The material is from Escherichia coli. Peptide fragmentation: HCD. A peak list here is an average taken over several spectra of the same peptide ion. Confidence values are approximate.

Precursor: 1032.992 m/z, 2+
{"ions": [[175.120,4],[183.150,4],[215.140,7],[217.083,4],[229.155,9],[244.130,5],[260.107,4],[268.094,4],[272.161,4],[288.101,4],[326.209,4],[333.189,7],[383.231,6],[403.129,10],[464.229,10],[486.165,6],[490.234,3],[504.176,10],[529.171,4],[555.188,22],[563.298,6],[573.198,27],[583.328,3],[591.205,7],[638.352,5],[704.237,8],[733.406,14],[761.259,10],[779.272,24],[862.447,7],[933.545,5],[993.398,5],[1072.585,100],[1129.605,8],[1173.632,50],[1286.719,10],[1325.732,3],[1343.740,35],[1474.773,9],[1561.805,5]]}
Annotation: 175.120 y1 | 215.140 internal-LT | 217.083 internal-DT | 260.107 a2 | 272.161 internal-GLT | 288.101 b2 | 333.189 y3 | 403.129 b3 | 464.229 y4 | 486.165 b4-H2O | 504.176 b4 | 563.298 y5 | 573.198 b5-H2O | 591.205 b5 | 704.237 b6-H2O | 733.406 y7 | 761.259 b7-H2O | 779.272 b7 | 862.447 y8 | 993.398 b9 | 1072.585 y10 | 1173.632 y11 | 1286.719 y12 | 1325.732 y13-H2O | 1343.740 y13 | 1474.773 y14 | 1561.805 y15
Suggested sequence: [Formyl]-C[Carbamidomethyl]VDTSMGLTPLEGLVMGTR
How sure: strong, 95%
Alternatives: nothing close
PTMs: formylation on the N-terminus and carbamidomethylation on C1
Formula: C85H145N23O30S3
Cleavages seen: 14 of 18
Protein's organism: Escherichia coli